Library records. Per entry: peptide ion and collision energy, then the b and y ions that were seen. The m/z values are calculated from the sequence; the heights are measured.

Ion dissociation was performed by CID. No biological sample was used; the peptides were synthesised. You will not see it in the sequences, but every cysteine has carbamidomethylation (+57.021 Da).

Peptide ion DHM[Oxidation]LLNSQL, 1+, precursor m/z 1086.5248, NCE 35
#1 400.13 21 b3
#2 461.24 1 y4
#3 513.21 37 b4
#4 574.32 4 y5
#5 626.30 70 b5
#6 687.40 11 y6
#7 740.34 56 b6
#8 827.37 45 b7
#9 834.44 19 y7
#10 955.43 100 b8
#11 971.50 32 y8

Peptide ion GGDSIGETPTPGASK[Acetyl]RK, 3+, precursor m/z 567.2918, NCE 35
#1 317.11 2 b4
#2 430.19 13 b5
#3 487.21 2 b6
#4 492.29 4 y9(2+)
#5 542.81 7 y10(2+)
#6 607.33 9 y11(2+)
#7 616.26 2 b7
#8 635.84 100 y12(2+)
#9 692.38 11 y13(2+)
#10 717.30 1 b8
#11 735.90 4 y14(2+)

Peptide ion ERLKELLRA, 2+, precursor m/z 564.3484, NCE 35
#1 286.15 4 b2
#2 328.69 4 b5(2+)
#3 365.23 4 y6(2+)
#4 472.32 21 y4
#5 499.83 100 y8(2+)
#6 519.82 60 b8(2+)
#7 527.33 6 b4
#8 601.37 6 y5
#9 656.37 10 b5
#10 729.46 6 y6
#11 769.46 2 b6
#12 842.55 17 y7
#13 882.54 4 b7

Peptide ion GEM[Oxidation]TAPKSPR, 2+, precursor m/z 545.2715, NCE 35
#1 272.17 5 y2
#2 334.11 8 b3
#3 359.20 14 y3
#4 378.72 5 y7(2+)
#5 435.15 5 b4
#6 452.24 51 y8(2+)
#7 487.30 3 y4
#8 506.19 14 b5
#9 584.35 100 y5
#10 655.39 16 y6
#11 756.44 19 y7
#12 818.37 3 b8

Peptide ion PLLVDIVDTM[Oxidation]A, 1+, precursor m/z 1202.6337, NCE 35
#1 423.30 10 b4
#2 453.16 3 y4
#3 538.32 42 b5
#4 552.23 10 y5
#5 651.41 53 b6
#6 665.32 8 y6
#7 750.48 70 b7
#8 780.34 8 y7
#9 865.50 100 b8
#10 879.41 5 y8
#11 966.55 65 b9
#12 992.50 5 y9
#13 1113.59 62 b10

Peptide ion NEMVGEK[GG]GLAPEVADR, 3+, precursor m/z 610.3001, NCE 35
#1 175.12 1 y1
#2 244.09 13 b2
#3 290.15 1 y2
#4 343.68 82 y6(2+)
#5 361.18 6 y3
#6 375.13 20 b3
#7 379.20 16 y7(2+)
#8 435.74 2 y8(2+)
#9 451.71 2 b7(2+)
#10 460.25 15 y4
#11 464.25 2 y9(2+)
#12 474.20 25 b4
#13 531.22 4 b5
#14 536.76 4 b9(2+)
#15 572.28 38 b10(2+)
#16 585.32 9 y10(2+)
#17 589.29 14 y5
#18 620.80 2 b11(2+)
#19 649.84 4 y11(2+)
#20 660.27 16 b6
#21 678.35 57 y12(2+)
#22 685.32 1 b12(2+)
#23 686.35 100 y6
#24 727.88 33 y13(2+)
#25 734.86 3 b13(2+)
#26 757.38 17 y7
#27 770.38 3 b14(2+)
#28 793.40 79 y14(2+)
#29 827.89 2 b15(2+)
#30 857.93 4 y15(2+)
#31 870.47 3 y8
#32 902.40 2 b7
#33 927.49 2 y9
#34 959.43 1 b8
#35 1072.51 7 b9
#36 1143.55 22 b10

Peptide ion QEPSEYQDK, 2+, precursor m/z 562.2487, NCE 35
#1 258.11 2 b2
#2 355.16 2 b3
#3 390.20 3 y3
#4 433.70 2 y7(2+)
#5 442.19 1 b4
#6 498.22 3 y8(2+)
#7 553.26 100 y4
#8 734.30 4 b6
#9 862.36 3 b7
#10 866.39 1 y7
#11 977.38 2 b8

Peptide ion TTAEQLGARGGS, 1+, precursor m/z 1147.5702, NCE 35
#1 376.19 1 y4
#2 403.18 2 b4
#3 447.23 3 y5
#4 504.25 6 y6
#5 531.24 3 b5
#6 617.34 9 y7
#7 644.33 7 b6
#8 701.35 5 b7
#9 745.40 100 y8
#10 772.38 6 b8
#11 874.44 7 y9
#12 928.48 94 b9
#13 945.47 18 y10
#14 985.51 10 b10
#15 1042.53 40 b11
#16 1046.52 9 y11

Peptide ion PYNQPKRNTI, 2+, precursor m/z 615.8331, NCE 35
#1 233.15 19 y2
#2 261.12 16 b2
#3 347.19 2 y3
#4 364.69 2 b6(2+)
#5 375.17 18 b3
#6 442.74 3 b7(2+)
#7 485.78 43 y8(2+)
#8 499.76 15 b8(2+)
#9 503.29 49 y4
#10 550.29 46 b9(2+)
#11 567.31 30 y9(2+)
#12 600.28 3 b5
#13 631.39 3 y5
#14 728.44 100 y6
#15 856.50 12 y7
#16 884.47 7 b7
#17 970.54 22 y8
#18 1133.61 2 y9

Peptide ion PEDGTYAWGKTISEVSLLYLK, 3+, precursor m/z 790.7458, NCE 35
#1 227.10 1 b2
#2 260.20 2 y2
#3 342.13 9 b3
#4 399.15 2 b4
#5 423.26 10 y3
#6 500.20 4 b5
#7 526.31 3 y9(2+)
#8 536.34 7 y4
#9 553.25 1 b10(2+)
#10 603.77 10 b11(2+)
#11 633.37 4 y11(2+)
#12 649.43 9 y5
#13 660.32 7 b12(2+)
#14 663.26 14 b6
#15 697.42 9 y12(2+)
#16 703.83 4 b13(2+)
#17 725.93 23 y13(2+)
#18 734.30 22 b7
#19 736.46 31 y6
#20 768.35 14 b14(2+)
#21 817.89 4 b15(2+)
#22 818.97 13 y14(2+)
#23 835.53 21 y7
#24 854.49 18 y15(2+)
#25 861.40 4 b16(2+)
#26 917.95 4 b17(2+)
#27 920.38 19 b8
#28 936.02 20 y16(2+)
#29 964.57 15 y8
#30 974.49 7 b18(2+)
#31 977.40 8 b9
#32 986.54 8 y17(2+)
#33 1015.05 24 y18(2+)
#34 1051.60 62 y9
#35 1056.02 3 b19(2+)
#36 1072.57 100 y19(2+)
#37 1105.49 11 b10
#38 1112.56 4 b20(2+)
#39 1137.09 33 y20(2+)
#40 1164.69 17 y10
#41 1206.54 3 b11
#42 1265.74 20 y11
#43 1319.63 2 b12
#44 1406.66 1 b13
#45 1450.85 2 y13

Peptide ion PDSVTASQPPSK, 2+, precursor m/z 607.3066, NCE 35
#1 213.09 10 b2
#2 234.14 1 y2
#3 300.12 19 b3
#4 331.20 4 y3
#5 399.19 14 b4
#6 428.25 79 y4
#7 500.24 10 b5
#8 501.27 4 y10(2+)
#9 556.31 18 y5
#10 558.78 4 y11(2+)
#11 571.27 16 b6
#12 643.34 51 y6
#13 658.30 5 b7
#14 714.38 44 y7
#15 786.36 26 b8
#16 815.43 100 y8
#17 883.42 2 b9
#18 914.49 11 y9
#19 980.47 1 b10
#20 1001.53 23 y10
#21 1067.50 2 b11
#22 1116.55 6 y11

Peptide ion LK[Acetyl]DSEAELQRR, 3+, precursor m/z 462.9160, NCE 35
#1 284.20 8 b2
#2 286.68 3 y4(2+)
#3 386.72 8 y6(2+)
#4 399.22 2 b3
#5 451.25 1 y7(2+)
#6 494.76 14 y8(2+)
#7 552.28 100 y9(2+)
#8 615.30 1 b5
#9 637.33 20 y10(2+)